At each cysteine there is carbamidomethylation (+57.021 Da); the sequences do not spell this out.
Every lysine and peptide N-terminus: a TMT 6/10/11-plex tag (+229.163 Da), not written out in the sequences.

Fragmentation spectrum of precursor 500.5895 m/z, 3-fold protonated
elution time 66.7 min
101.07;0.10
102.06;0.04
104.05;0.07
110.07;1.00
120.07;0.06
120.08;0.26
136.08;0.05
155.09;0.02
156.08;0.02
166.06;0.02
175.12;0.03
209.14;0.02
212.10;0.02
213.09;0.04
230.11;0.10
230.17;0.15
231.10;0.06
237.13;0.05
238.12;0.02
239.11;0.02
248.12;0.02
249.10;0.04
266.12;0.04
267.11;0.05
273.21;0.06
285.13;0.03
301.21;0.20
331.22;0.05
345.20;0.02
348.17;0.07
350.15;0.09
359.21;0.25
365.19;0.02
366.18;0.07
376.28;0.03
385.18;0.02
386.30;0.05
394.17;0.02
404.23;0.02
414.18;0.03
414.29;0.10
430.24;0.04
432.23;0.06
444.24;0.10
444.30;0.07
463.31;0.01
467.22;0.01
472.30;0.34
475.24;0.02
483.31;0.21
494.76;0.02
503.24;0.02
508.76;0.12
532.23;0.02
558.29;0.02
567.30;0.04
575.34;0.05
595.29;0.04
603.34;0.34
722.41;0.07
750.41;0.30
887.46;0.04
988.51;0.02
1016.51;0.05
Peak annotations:
120.07 y1
248.12 y2
385.18 y3
359.21 b1
472.30 b2
603.34 b3
750.41 b4
887.46 b5
444.24 b5++
1016.51 b6
508.76 b6++
558.29 b7++
102.06 y1-H2O
230.11 y2-H2O
231.10 y2-NH3
467.22 y4-NH3
331.22 a1
444.30 a2
575.34 a3
722.41 a4
988.51 a6
209.14 internal-VH-CO
237.13 internal-VH
239.11 internal-HE-CO
249.10 internal-HE-H2O
266.12 internal-HQ
267.11 internal-HE
285.13 internal-FH
348.17 internal-HEV-H2O
365.19 internal-VHQ
366.18 internal-HEV
414.18 internal-FHE
503.24 internal-HEVH
101.07 immonium Q
104.05 immonium M
110.07 immonium H
120.08 immonium F
230.17 tag ion
Best candidate: ELMFHEVHQT
Chance of being right: 0.99
Mods: only the fixed ones
Chemical formula: C64[13C]4H103N16[15N]O19S
Error: +1.7 ppm
Intensity explained: 76%
Backbone bonds with an ion: 9 of 9
Taxon: Mus musculus
Observed mass: 1498.747 Da

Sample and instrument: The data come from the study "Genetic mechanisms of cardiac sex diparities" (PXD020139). Sample from Mus musculus. Sample conditions: material: heart; mixed conditions: sexes and strains or genotypes in one TMT set; fraction: 3. The proteins had been digested by trypsin. The instrument in this experiment was Q Exactive HF; ions were fragmented by HCD.